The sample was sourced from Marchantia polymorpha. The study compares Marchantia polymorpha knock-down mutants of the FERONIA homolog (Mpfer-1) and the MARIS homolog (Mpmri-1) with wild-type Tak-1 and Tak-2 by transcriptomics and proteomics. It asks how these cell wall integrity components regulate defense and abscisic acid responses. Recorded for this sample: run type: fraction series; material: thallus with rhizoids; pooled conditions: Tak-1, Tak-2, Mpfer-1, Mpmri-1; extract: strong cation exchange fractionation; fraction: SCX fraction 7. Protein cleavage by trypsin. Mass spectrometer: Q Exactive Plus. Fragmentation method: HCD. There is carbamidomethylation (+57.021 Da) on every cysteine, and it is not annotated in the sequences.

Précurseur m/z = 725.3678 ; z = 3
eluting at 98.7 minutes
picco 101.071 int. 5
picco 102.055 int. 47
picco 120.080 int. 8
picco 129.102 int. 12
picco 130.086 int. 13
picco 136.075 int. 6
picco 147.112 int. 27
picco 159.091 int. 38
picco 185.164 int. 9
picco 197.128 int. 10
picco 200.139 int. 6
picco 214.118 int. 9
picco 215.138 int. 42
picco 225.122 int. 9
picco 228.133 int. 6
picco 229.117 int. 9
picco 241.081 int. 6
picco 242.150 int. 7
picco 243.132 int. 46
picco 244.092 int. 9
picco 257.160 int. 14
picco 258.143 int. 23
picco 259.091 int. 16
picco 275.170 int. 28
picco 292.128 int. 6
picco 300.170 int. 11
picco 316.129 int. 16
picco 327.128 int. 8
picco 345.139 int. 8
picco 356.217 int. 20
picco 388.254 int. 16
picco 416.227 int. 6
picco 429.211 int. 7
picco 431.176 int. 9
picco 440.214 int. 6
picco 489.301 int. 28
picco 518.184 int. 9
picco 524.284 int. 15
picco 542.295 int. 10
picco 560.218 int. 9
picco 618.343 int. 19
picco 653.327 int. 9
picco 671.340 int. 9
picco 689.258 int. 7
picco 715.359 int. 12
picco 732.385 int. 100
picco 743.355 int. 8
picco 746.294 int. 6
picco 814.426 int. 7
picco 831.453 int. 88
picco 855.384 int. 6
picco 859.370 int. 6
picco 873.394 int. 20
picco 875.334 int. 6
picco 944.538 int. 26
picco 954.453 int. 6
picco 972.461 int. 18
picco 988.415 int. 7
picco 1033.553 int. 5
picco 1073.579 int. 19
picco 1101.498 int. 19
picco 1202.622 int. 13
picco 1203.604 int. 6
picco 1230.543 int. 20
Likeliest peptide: ELLWESDVEEIVNETIQK
Conf.: 99%
Modifications: none | Theoretical neutral mass: 2173.0790 Da | Error: +1.2 ppm | Intensity explained: 89% | Bond coverage: 15 of 17 | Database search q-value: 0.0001 | Measured neutral mass: 2173.082 Da
Ions assigned: immonium Q = 101.071, a(1) = 102.055, y(1)-H2O = 129.102, y(1)-NH3 = 130.086, y(1) = 147.112, immonium W = 159.091, int. VN = 214.118, a(2) = 215.138, b(2)-H2O = 225.122, int. VE = 229.117, int. EE-H2O = 241.081, int. IQ = 242.150, b(2) = 243.132, int. NE = 244.092, y(2)-H2O = 257.160, y(2)-NH3 = 258.143, int. EE = 259.091, y(2) = 275.170, int. LW = 300.170, int. WE = 316.129, int. NET-H2O = 327.128, int. NET = 345.139, b(3) = 356.217, y(3) = 388.254, y(7)++ = 416.227, int. LWE = 429.211, int. ESDV = 431.176, y(4) = 489.301, int. WESD = 518.184, b(4)-H2O = 524.284, b(4) = 542.295, y(5) = 618.343, b(5)-H2O = 653.327, b(5) = 671.340, y(6)-NH3 = 715.359, y(6) = 732.385, y(7)-NH3 = 814.426, y(7) = 831.453, b(7)-H2O = 855.384, b(7) = 873.394, y(8) = 944.538, b(8)-H2O = 954.453, b(8) = 972.461, y(9) = 1073.579, b(9) = 1101.498, y(10) = 1202.622, b(10) = 1230.543